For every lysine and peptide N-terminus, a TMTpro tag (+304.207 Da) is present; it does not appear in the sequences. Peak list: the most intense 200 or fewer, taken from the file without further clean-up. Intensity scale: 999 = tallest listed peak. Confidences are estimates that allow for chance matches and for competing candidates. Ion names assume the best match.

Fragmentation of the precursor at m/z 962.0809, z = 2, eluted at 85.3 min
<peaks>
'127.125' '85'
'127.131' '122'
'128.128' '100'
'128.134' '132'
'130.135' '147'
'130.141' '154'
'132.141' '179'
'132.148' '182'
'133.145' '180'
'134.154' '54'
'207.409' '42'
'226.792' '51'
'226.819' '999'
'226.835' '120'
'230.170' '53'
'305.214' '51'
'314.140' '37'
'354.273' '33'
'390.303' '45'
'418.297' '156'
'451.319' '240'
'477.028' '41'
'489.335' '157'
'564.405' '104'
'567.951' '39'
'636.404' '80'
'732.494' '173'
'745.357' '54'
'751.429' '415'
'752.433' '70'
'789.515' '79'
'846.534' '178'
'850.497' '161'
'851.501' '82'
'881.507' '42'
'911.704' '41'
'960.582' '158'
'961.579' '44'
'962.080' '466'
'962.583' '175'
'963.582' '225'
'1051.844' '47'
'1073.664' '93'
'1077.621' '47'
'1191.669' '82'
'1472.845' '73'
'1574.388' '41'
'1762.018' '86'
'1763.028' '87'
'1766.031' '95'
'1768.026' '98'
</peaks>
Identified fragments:
451.319: y1 +K
564.405: y2 +L
732.494: y4 +PA
789.515: y5 +G
846.534: y6 +G
1073.664: y8 +IN
418.297: b1 +L
489.335: b2 +A
636.404: b3 +F
751.429: b4 +D
850.497: b5 +V
1077.621: b7 +IN
1191.669: b9 +GG
1472.845: b12 +PAL
390.303: a1
962.080: prec^2+
305.214: whole tag
127.125: reporter ion
127.131: reporter ion
128.128: reporter ion
128.134: reporter ion
130.135: reporter ion
130.141: reporter ion
132.141: reporter ion
132.148: reporter ion
133.145: reporter ion
134.154: reporter ion
752.433: b4 13C
851.501: b5 13C
962.583: prec^2+ 13C
Interpretation: LAFDVINGGPALK (high, 99%)
PTMs: only the fixed ones; Monoisotopic mass: 1922.1486 Da; Mass error: -0.7 ppm; Intensity explained: 64%; Bond coverage: 10 of 12; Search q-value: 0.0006; Observed mass: 1922.147 Da; Residues whose order the peaks leave open: I6-N7, P10-A11

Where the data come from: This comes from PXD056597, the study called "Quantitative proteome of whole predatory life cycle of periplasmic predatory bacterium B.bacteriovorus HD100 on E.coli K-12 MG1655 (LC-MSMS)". The sample material stems from Bdellovibrio bacteriovorus HD100. Conditions of this sample: strain: HD100 and K-12 MG1655; material: cell pellet; genotype: wild type; medium: Ca/HEPES buffer. Proteolytic enzyme: trypsin. Which instrument? Orbitrap Fusion Lumos.